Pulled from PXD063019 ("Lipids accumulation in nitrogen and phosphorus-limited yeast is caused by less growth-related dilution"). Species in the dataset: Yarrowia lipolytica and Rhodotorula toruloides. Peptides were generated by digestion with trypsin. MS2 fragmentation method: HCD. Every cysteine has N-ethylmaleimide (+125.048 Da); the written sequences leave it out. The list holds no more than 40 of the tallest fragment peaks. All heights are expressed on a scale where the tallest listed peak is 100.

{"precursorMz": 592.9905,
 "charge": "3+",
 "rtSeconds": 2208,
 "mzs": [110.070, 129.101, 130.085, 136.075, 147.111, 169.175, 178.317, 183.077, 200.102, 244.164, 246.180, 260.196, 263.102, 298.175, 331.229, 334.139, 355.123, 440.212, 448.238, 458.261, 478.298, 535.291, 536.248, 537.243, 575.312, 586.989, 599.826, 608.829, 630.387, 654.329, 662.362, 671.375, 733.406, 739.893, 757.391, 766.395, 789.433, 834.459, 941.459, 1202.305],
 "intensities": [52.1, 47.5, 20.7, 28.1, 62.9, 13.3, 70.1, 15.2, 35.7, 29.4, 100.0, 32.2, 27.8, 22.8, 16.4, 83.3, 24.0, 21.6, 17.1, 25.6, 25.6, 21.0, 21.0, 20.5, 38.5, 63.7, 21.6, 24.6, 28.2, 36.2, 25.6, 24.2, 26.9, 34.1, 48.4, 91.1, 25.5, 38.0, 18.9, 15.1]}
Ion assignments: 147.111: y(1) +K | 246.180: y(2) +V | 448.238: y(4) +SD | 662.362: y(6) +TI | 733.406: y(7) +A | 834.459: y(8) +T | 671.375: y(13)²⁺ | 739.893: y(14)²⁺ +H | 789.433: y(15)²⁺ +V | 200.102: b(2) +AQ | 535.291: b(5) +VHV | 608.829: b(12)²⁺ | 766.395: b(15)²⁺ +ISD | 129.101: y(1)-H2O | 130.085: y(1)-NH3 | 183.077: b(2)-NH3 | 599.826: b(12)-H2O²⁺ | 757.391: b(15)-H2O²⁺ | 586.989: parent-H2O³⁺ | 110.070: H immonium
Best candidate: AQVHVLTGHTATISDVK (prob. 0.99)
Mods: none
Molecular formula: C77H129N23O25
Precursor error: -1.9 ppm
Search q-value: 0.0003
Measured neutral mass: 1775.950 Da